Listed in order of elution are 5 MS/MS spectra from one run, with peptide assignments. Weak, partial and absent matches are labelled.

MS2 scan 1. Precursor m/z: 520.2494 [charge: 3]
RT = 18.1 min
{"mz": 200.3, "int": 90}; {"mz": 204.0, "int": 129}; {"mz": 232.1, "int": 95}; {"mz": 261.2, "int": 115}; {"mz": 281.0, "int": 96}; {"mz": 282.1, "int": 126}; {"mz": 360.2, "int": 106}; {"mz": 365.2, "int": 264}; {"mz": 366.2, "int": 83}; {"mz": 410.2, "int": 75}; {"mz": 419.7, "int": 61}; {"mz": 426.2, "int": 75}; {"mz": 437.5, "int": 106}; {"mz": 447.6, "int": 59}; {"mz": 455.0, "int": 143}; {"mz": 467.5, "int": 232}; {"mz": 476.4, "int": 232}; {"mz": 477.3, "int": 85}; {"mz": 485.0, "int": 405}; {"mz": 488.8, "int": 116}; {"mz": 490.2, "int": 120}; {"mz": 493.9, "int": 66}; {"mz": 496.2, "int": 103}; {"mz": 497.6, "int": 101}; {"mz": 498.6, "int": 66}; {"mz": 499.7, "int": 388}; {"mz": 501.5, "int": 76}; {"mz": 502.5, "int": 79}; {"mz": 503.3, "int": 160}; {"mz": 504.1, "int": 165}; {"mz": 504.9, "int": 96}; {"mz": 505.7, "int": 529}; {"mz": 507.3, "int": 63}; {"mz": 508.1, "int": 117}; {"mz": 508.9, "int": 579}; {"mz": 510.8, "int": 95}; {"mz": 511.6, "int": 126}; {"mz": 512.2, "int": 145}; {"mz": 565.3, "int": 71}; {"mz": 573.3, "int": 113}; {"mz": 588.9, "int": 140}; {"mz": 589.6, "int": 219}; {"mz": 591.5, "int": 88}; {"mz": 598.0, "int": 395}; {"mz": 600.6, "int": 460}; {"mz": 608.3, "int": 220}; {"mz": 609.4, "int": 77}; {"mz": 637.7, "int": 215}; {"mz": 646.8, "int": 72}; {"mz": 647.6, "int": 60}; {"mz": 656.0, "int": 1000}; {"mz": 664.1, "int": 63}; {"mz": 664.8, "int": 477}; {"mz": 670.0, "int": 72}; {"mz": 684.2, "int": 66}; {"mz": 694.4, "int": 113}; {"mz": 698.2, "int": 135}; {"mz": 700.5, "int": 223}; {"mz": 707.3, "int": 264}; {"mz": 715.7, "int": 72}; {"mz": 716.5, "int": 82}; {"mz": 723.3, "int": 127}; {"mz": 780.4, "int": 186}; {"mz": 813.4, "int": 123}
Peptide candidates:
1. C[Carbamidomethyl]AQYK[Carbamidomethyl]KDGADFAK, probability 30%
2. C[Carbamidomethyl]AQYKKDGAD[Carbamidomethyl]FAK, probability 20%
3. C[Carbamidomethyl]AQYKK[Carbamidomethyl]DGADFAK, probability 15%
4. C[Carbamidomethyl]AQYKKD[Carbamidomethyl]GADFAK, probability 5%
The peaks do not settle the modification site.
Annotation (top candidate): 365.2 (y3) | 608.3 (y6) | 723.3 (y7) | 426.2 (y8++) | 600.6 (y10++) | 664.8 (y11++) | 232.1 (b2) | 360.2 (b3) | 476.4 (b7++) | 598.0 (b10++) | 588.9 (b10-H2O++) | 204.0 (a2) | 366.2 (y3 isotope) | 609.4 (y6 isotope)

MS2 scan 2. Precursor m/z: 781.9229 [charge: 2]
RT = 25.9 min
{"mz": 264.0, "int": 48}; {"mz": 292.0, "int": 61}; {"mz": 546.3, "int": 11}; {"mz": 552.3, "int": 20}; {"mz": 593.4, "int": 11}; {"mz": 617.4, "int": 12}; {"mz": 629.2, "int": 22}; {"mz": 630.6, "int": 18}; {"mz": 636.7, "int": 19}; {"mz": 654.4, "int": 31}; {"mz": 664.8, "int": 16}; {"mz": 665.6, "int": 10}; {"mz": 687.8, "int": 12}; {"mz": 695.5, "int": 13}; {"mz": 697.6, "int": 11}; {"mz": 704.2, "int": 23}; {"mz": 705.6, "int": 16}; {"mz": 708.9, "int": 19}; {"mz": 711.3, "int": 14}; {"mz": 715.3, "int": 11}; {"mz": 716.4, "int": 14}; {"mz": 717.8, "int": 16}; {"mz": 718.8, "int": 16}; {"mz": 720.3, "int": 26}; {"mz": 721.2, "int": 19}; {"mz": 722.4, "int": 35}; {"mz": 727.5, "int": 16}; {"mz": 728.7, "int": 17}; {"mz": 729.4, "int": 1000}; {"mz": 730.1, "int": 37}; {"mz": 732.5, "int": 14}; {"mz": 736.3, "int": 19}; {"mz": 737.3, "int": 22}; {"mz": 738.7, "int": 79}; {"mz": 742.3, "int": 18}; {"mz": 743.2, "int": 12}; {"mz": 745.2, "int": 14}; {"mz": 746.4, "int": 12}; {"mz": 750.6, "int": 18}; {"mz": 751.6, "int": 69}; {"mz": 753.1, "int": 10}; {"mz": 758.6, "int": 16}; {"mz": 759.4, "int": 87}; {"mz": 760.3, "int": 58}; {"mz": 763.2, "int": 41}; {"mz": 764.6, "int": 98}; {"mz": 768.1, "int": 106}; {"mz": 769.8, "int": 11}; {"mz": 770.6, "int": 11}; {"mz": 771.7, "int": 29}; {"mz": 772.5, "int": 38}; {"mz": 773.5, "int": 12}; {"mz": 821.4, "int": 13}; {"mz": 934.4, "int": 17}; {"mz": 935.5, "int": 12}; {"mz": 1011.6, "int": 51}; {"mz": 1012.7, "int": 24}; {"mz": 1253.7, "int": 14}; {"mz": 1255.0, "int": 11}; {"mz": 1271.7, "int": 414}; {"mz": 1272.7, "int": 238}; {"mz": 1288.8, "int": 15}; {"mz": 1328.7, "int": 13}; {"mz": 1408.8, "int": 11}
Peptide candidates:
1. [Carbamidomethyl]-PHPYPALTPEQKK, probability 50%
2. PH[Carbamidomethyl]PYPALTPEQKK, probability 20%
The peaks do not settle the modification site.
Annotation (top candidate): 629.2 (y5) | 1011.6 (y9) | 1271.7 (y11) | 292.0 (b2) | 720.3 (b6) | 264.0 (a2) | 1012.7 (y9 isotope) | 1272.7 (y11 isotope)

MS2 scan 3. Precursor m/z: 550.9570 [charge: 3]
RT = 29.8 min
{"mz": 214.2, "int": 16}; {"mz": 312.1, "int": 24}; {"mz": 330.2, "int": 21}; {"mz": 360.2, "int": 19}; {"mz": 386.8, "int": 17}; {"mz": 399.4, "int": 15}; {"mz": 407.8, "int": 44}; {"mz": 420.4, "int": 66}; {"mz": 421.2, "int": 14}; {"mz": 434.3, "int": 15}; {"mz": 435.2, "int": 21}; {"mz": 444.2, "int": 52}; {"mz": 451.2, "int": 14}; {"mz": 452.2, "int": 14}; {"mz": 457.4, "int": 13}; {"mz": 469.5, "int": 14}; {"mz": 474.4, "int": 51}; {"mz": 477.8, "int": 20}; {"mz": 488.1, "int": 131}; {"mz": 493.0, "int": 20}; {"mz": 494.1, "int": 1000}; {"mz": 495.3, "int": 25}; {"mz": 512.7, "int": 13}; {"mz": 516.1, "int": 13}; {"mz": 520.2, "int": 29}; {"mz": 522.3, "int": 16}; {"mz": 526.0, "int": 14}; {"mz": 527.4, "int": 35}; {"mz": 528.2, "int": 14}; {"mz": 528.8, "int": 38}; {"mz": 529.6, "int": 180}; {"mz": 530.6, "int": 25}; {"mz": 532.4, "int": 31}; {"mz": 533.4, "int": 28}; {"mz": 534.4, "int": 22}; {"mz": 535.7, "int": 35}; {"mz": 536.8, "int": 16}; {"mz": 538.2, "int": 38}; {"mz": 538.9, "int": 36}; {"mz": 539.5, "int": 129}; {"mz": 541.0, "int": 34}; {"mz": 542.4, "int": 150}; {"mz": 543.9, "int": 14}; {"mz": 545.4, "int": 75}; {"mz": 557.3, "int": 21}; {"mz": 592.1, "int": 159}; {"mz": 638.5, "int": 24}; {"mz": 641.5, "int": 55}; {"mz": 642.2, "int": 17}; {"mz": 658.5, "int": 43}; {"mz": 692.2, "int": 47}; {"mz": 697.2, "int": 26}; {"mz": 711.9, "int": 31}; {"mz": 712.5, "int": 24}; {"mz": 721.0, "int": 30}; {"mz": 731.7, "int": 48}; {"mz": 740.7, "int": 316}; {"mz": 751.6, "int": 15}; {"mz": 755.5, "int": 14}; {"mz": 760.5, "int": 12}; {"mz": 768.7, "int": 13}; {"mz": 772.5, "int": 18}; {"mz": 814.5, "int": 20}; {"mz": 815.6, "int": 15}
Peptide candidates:
1. GNPTVEVDLH[Carbamidomethyl]TAKGR, probability 60%
2. GNPTVEVD[Carbamidomethyl]LHTAKGR, probability 5%
The peaks do not settle the modification site.
Annotation (top candidate): 532.4 (y5) | 420.4 (y7++) | 527.4 (y9++) | 592.1 (y10++) | 641.5 (y11++) | 740.7 (y13++) | 494.1 (y13+++) | 488.1 (y13-H2O+++)

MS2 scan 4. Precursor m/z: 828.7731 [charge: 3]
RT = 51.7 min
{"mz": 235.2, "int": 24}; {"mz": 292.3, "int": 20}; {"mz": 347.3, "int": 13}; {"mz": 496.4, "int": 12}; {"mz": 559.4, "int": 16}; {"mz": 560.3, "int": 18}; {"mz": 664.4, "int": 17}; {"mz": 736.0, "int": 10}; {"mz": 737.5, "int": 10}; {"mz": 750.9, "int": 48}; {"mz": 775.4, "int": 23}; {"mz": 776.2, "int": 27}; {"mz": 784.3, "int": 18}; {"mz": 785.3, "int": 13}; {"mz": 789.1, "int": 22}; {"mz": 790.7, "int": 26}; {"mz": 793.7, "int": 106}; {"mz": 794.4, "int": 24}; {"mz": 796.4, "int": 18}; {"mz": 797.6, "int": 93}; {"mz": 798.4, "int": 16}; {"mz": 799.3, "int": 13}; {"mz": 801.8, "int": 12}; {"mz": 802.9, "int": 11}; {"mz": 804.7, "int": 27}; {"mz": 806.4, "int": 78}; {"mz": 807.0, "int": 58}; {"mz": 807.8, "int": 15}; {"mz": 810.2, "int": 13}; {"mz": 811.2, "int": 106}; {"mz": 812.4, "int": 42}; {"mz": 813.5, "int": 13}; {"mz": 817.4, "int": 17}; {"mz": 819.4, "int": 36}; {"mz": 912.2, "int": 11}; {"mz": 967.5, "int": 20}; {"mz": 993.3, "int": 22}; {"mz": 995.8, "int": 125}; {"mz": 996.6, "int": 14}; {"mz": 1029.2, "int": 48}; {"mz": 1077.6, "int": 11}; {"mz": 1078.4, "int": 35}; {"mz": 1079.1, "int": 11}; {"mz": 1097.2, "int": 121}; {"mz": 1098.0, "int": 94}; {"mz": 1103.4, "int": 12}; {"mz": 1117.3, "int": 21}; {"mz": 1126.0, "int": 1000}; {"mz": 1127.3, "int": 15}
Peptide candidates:
1. PHPYPALTPEQK[Carbamidomethyl]KELSDIAHR, probability 25%
2. PHPYPALTPE[Carbamidomethyl]QKKELSDIAHR, probability 5%
The peaks do not settle the modification site.
Annotation (top candidate): 811.2 (y7) | 804.7 (y13++) | 995.8 (y17++) | 1126.0 (y19++) | 776.2 (b7)

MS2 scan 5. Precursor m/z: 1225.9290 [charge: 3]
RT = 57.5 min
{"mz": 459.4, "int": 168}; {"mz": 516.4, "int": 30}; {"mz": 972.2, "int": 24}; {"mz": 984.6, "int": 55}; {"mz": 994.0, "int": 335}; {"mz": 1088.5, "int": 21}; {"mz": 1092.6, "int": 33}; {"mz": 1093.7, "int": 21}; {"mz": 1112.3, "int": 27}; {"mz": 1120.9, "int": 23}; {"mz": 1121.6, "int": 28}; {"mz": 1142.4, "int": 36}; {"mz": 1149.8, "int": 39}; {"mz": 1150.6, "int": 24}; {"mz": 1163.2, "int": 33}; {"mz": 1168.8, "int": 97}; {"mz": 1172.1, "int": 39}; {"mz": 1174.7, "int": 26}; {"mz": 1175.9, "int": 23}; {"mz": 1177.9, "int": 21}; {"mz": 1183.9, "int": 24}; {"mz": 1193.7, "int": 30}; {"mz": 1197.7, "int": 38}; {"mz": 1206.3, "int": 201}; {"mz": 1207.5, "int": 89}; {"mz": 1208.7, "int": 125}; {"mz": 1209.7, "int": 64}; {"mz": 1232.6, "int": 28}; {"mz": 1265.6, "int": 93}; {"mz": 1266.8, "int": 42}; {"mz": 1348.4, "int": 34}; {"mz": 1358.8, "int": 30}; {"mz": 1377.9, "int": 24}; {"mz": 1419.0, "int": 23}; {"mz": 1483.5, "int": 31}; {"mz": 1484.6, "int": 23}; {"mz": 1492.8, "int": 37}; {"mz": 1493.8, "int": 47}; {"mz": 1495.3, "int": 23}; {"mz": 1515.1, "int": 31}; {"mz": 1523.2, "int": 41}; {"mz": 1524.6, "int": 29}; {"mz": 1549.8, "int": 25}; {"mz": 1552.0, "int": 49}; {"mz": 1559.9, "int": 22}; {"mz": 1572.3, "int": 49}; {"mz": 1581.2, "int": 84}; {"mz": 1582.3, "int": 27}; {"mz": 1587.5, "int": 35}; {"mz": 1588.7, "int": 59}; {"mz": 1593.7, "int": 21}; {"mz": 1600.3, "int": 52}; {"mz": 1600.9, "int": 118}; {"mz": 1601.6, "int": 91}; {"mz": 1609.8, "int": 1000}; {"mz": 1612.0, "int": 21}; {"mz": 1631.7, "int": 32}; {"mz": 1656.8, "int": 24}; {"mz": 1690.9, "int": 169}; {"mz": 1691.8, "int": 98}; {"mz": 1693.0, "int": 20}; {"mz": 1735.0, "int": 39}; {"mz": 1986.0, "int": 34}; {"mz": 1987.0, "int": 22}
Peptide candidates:
1. GDNQSPIELHTK[Carbamidomethyl]DIKHDPSLQPWSASYDPGSAK, probability 10%
2. GDNQSPIELH[Carbamidomethyl]TKDIKHDPSLQPWSASYDPGSAK, probability 10%
3. GDNQSPIE[Carbamidomethyl]LHTKDIKHDPSLQPWSASYDPGSAK, probability 5%
4. [Carbamidomethyl]-GDNQSPIELHTKDIKHDPSLQPWSASYDPGSAK, probability 5%
The peaks do not settle the modification site.
Annotation (top candidate): 459.4 (y5) | 1265.6 (y12) | 1593.7 (y15) | 1690.9 (y16) | 972.2 (y18++) | 1092.6 (y20++) | 1631.7 (y29++) | 1377.9 (b12) | 1492.8 (b13) | 1986.0 (b17) | 994.0 (b17++) | 1142.4 (b20++) | 1206.3 (b21++) | 1552.0 (b27++) | 1174.7 (b11-H2O) | 984.6 (b17-H2O++) | 1168.8 (y31+++ or y11) | 1266.8 (y12 isotope) | 1691.8 (y16 isotope) | 1987.0 (b17 isotope)

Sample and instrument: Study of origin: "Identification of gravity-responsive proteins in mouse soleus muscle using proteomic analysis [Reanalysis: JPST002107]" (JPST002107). The analysed material came from Mus musculus. Proteomic study of mouse soleus muscle under altered gravity (spaceflight, hypergravity and hindlimb unloading) to find gravity-responsive proteins linked to muscle and bone loss. Muscles from male C57BL/6J mice were analysed against matched controls, and soluble and insoluble protein fractions appear to have been measured separately. The digest was prepared with trypsin. Mass spectrometer: LTQ Orbitrap Elite. Fragmentation method: CID. Fragments were measured at unit resolution, so match them within 0.5 m/z.